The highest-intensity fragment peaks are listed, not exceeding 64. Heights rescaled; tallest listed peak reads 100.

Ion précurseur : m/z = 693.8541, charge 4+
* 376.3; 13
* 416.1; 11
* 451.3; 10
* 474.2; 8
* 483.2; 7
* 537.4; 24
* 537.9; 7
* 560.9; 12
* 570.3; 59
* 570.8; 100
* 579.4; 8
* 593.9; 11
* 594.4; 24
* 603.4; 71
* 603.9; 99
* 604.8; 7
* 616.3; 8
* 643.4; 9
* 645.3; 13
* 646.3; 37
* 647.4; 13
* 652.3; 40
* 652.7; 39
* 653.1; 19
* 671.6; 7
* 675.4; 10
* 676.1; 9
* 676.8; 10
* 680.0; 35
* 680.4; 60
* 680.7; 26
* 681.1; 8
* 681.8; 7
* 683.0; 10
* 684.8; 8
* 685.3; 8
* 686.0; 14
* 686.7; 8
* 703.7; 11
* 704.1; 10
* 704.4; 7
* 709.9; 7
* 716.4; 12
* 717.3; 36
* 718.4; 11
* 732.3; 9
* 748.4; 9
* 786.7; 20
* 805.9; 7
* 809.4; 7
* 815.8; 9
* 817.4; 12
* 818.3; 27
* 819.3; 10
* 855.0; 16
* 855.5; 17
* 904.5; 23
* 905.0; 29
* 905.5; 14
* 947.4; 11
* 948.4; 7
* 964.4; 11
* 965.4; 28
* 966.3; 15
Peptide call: (tmtpro)-SLGISPFHEHAEVVFTAN(deam)DSGPR (0.65) or none of these (0.35)
Ion assignments: 603.4 b(14)^3, 570.3 b(13)^3, 652.3 b(15)^3, 646.3 y(6), 717.3 y(7), 965.4 y(9), 818.3 y(8), 904.5 b(14)^2, 855.0 b(13)^2, 966.3 y(9) M+1, 647.4 y(6) M+1, 947.4 y(9)-H2O, 718.4 y(7) M+1, 416.1 y(4), 675.4 b(4), 819.3 y(8) M+1, 483.2 y(9)^2

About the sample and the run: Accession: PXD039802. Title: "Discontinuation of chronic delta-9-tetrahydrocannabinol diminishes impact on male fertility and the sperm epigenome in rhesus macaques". Sample organism: Macaca mulatta. Conditions of this sample: run type: fraction series; material: seminal fluid; mixed conditions: pre-THC, moderate THC, heavy THC and post-discontinuation samples plus pooled reference. Protein cleavage by trypsin. Recorded on Orbitrap Fusion. Low-resolution MS/MS; allow 0.5 m/z on fragment masses.